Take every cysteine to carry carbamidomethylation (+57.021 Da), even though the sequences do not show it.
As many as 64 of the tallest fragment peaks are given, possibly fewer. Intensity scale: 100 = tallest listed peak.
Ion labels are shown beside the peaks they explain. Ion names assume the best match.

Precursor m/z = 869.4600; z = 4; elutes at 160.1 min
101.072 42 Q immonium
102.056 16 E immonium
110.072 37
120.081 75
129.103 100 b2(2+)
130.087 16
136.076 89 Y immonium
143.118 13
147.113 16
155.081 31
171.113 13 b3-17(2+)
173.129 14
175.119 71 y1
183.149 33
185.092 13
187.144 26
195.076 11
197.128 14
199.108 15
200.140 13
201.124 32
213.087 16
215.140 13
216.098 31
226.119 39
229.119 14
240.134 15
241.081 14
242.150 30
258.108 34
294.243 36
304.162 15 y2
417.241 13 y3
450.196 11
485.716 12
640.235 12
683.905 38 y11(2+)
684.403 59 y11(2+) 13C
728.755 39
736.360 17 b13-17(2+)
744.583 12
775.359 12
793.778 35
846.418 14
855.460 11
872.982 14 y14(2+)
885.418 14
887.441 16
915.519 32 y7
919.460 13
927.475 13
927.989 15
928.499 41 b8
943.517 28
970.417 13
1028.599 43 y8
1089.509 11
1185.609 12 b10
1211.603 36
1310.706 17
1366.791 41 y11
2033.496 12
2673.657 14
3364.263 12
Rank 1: KKTQAEIEQEMATLQ[Deamidated]YTNPQLLEQLKIER (leaning, 70%); else KKTQAEIEQEMATLQYTNPQLLEQLKIER with an M+1 precursor (doubtful, 10%); else KKTQAEIEQEMATLQYTN[Deamidated]PQLLEQLKIER (doubtful, 5%); else none of these (doubtful, 15%)
Neutral mass: 3473.811 Da

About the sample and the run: The sample originates from Homo sapiens. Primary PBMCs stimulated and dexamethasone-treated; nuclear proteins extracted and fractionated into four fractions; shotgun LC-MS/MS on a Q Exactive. Sample details: material: peripheral blood mononuclear cells; treatment: inflammatory stimulation plus dexamethasone; extract: nuclear proteins; method: Q Exactive LC-MS/MS. Digestion protease: trypsin. The fragmentation method was HCD.